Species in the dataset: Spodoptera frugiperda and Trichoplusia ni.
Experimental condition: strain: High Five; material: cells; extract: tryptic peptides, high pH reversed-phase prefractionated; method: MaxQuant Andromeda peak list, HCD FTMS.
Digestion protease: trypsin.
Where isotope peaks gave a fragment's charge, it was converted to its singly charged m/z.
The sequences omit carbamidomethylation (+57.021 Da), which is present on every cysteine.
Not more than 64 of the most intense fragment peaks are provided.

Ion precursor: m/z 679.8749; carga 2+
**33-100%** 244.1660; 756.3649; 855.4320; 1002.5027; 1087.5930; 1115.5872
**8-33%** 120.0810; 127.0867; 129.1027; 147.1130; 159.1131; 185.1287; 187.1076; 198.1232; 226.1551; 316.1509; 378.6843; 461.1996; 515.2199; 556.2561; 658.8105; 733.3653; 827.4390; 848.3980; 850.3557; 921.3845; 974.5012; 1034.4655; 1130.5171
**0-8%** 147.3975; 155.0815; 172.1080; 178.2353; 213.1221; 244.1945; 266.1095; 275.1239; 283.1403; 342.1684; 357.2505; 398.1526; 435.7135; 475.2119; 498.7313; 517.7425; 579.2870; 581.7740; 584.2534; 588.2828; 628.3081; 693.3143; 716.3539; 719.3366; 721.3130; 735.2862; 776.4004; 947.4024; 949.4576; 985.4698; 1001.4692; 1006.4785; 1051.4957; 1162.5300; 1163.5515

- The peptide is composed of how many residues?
  It has 11 residues.

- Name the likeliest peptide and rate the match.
  RNEDLQVFIPK
Probability correct: 0.99
Competing matches: -

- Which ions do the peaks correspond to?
  147.1130 -> y1, 244.1660 -> y2, 357.2505 -> y3, 515.2199 -> b4, 628.3081 -> b5, 756.3649 -> b6, 378.6843 -> b6++, 855.4320 -> b7, 1002.5027 -> b8, 1115.5872 -> b9, 129.1027 -> y1-H2O, 226.1551 -> y2-H2O, 985.4698 -> b8-NH3, 827.4390 -> a7, 974.5012 -> a8, 1087.5930 -> a9, 120.0810 -> Imm-F

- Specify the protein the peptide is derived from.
  Juvenile hormone esterase-like isoform X1 (LOC113498447, A0A7E5W0T6, Trichoplusia ni), residues 342 to 352.